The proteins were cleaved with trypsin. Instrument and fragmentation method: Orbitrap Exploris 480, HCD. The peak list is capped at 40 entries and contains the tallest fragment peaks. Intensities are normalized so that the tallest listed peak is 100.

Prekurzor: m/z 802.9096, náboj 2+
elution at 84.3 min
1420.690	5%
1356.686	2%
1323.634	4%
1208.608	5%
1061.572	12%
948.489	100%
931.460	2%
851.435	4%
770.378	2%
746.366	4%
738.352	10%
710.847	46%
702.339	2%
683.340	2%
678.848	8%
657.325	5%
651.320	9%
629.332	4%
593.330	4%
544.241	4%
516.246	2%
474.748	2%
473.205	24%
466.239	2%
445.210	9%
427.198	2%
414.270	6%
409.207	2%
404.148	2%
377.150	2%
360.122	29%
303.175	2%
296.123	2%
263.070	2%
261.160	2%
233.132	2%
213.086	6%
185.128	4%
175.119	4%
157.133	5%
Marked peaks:
  175.119 y1
  303.175 y2
  466.239 y3
  651.320 y5
  738.352 y6
  851.435 y7
  948.489 y8
  474.748 y8 2+
  1061.572 y9
  1208.608 y10
  1323.634 y11
  1420.690 y12
  710.847 y12 2+
  746.366 y13 2+
  185.128 b2
  544.241 b5
  657.325 b6
  931.460 y8-NH3
  1356.686 y12-CH4SO
  678.848 y12-CH4SO 2+
  702.339 y12-NH3 2+
  593.330 b6-CH4SO
  157.133 a2
  516.246 a5
  629.332 a6
  213.086 int(PD)
  263.070 int(DM(ox))
  360.122 int(PDM(ox))
  473.205 int(PDM(ox)L)
  683.340 int(PDM(ox)LPL)
Best candidate: LAPDM(ox)LPLSGQYQR (confident, 99%)
Chemical formula: C70H113N19O22S
Calculated mass: 1603.8028 Da
Precursor error: +1.1 ppm
Explained intensity: 91%
Bonds covered: 12 of 13
Measured neutral mass: 1603.805 Da